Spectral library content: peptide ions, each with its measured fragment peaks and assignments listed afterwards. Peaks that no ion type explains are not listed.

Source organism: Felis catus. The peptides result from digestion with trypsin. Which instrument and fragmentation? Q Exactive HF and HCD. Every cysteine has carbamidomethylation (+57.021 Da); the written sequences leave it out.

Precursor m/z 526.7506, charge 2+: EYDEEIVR
• m=84.045 h=24 <immonium E-H2O>
• m=86.097 h=100 <immonium L/I>
• m=88.040 h=11 <immonium D>
• m=102.056 h=27 <a1>
• m=112.087 h=9 <immonium R-NH3>
• m=136.076 h=99 <immonium Y>
• m=158.093 h=8 <y1-NH3>
• m=175.119 h=73 <y1>
• m=265.118 h=41 <a2>
• m=274.187 h=15 <y2>
• m=275.103 h=9 <b2-H2O>
• m=387.273 h=18 <y3>
• m=516.314 h=17 <y4>
• m=645.357 h=14 <y5>
• m=760.385 h=31 <y6>
How sure: 0.99

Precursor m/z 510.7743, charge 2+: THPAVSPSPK
• m=72.082 h=9 <immonium V>
• m=84.082 h=15 <immonium K-NH3>
• m=110.072 h=21 <immonium H>
• m=129.102 h=23 <y1-H2O>
• m=130.087 h=6 <y1-NH3>
• m=147.113 h=16 <y1>
• m=211.119 h=18 <a2>
• m=221.102 h=8 <b2-H2O>
• m=226.155 h=6 <y2-H2O>
• m=239.114 h=100 <b2>
• m=244.166 h=27 <y2>
• m=268.166 h=6 <int PAV>
• m=331.197 h=3 <y3>
• m=355.199 h=7 <int PAVS>
• m=410.241 h=7 <y4-H2O>
• m=428.250 h=18 <y4>
• m=515.284 h=11 <y5>
• m=539.281 h=5 <int PAVSPS>
• m=614.353 h=5 <y6>
• m=685.387 h=5 <y7>
• m=782.438 h=46 <y8>
How sure: 0.99